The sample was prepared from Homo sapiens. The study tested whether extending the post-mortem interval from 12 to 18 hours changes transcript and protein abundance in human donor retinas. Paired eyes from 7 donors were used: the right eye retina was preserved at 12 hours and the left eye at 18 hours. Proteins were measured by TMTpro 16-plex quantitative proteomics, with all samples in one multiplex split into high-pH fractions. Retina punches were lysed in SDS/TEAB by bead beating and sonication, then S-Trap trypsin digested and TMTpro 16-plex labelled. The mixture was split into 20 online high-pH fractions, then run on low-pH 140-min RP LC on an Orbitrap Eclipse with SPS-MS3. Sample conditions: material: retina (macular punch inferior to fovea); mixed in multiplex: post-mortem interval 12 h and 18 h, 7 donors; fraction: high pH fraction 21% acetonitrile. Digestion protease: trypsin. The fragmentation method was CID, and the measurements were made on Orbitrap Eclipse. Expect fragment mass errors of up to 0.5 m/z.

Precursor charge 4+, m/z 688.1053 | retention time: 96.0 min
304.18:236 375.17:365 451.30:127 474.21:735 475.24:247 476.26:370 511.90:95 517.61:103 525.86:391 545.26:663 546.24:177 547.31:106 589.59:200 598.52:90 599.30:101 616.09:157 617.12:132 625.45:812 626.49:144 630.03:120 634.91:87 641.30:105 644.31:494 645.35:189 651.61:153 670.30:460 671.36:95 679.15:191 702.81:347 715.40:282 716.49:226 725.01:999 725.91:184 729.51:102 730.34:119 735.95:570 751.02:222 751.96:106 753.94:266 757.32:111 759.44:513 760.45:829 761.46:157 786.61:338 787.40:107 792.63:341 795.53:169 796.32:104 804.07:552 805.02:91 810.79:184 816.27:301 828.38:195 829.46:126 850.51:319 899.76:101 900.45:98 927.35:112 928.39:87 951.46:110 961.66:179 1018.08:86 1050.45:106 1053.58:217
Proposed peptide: [TMTpro]-ELQEM[Oxidation]VQAQAASGEELAVAVAER [almost certain, 99%]
Calculated mass: 2748.3925 Da
Error: -0.1 ppm
Matched intensity: 44%
Source protein: Retinaldehyde-binding protein 1 (RLBP1, P12271)
Organism: Homo sapiens
Residues whose order the peaks leave open: E1-M5, Q9-A10, G13-E15, E22-R23
Assignments: 760.45 is b11^2, 474.21 is y4, 545.26 is y5, 804.07 is b12^2, 644.31 is y6, 375.17 is y3, 786.61 is y16^2, 850.51 is y17^2, 715.40 is y7, 475.24 is y4 M+1, 304.18 is y2, 751.02 is y15^2, 1053.58 is b17^2, 828.38 is y8, 645.35 is y6 M+1, 961.66 is b15^2, 546.24 is y5 M+1, 616.09 is y12^2, 651.61 is y13^2, 829.46 is y8 M+1, 951.46 is b5, 1050.45 is b6, 900.45 is y18^2, 1018.08 is b16^2